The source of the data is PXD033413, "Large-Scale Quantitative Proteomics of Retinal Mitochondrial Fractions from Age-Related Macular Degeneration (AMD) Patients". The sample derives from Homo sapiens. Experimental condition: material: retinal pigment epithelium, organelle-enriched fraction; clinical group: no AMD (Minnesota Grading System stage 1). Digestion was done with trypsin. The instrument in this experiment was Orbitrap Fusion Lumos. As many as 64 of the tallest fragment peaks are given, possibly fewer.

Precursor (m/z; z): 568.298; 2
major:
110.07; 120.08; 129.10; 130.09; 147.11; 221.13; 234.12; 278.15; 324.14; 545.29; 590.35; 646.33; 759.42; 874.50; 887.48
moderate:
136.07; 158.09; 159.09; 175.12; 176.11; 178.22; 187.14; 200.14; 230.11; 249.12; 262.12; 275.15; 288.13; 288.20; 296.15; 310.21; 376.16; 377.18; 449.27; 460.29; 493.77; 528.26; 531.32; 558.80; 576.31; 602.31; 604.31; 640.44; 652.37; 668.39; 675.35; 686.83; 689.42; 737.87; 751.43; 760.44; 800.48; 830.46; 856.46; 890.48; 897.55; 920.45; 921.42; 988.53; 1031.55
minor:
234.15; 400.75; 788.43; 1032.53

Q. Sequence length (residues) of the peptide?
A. The peptide is 10 residues long.

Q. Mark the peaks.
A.
- y(1) +R, 175.12
- y(4) +PLC[Carbamidomethyl], 545.29
- y(5) +T, 646.33
- y(6) +L, 759.42
- y(7) +A, 830.46
- y(8) +G, 887.48
- y(9) +T, 988.53
- b(2) +FT, 249.12
- b(4) +GA, 377.18
- y(1)-17, 158.09
- y(4)-17, 528.26
- b(3)-18, 288.13
- a(2), 221.13
- a(3), 278.15
- int. TGA, 230.11
- imm(F), 120.08

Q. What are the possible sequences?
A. FTGALTPLC[Carbamidomethyl]R 0.99

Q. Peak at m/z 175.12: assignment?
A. That peak, m/z 175.12, is y(1): the last residue (R), charge 1+.